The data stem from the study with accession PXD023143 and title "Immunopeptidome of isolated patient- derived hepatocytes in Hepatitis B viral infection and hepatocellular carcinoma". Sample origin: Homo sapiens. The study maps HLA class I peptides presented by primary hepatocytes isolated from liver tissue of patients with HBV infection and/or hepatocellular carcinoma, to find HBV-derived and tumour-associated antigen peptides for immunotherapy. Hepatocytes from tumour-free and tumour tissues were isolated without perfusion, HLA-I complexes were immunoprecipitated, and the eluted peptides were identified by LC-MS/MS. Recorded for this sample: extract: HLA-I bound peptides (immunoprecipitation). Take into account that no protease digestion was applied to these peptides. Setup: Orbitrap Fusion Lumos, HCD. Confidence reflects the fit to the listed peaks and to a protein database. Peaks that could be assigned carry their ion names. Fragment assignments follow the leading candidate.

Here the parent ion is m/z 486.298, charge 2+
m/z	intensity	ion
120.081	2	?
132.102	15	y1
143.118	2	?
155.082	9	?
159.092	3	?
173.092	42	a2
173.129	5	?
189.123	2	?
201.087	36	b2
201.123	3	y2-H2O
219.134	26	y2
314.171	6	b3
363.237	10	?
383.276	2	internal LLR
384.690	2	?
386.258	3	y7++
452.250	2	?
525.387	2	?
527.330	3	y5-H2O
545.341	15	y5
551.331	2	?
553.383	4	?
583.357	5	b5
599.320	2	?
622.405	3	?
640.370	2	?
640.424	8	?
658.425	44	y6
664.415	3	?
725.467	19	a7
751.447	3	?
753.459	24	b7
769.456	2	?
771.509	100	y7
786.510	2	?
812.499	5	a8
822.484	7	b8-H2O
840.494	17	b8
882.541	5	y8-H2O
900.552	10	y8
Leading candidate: AELLRGLSL [almost certain]
Molecular formula: C43H78N12O13; Source protein: F-box/LRR-repeat protein 5 (FBXL5, Q9UKA1); Position in protein: 165-173; Organism: Homo sapiens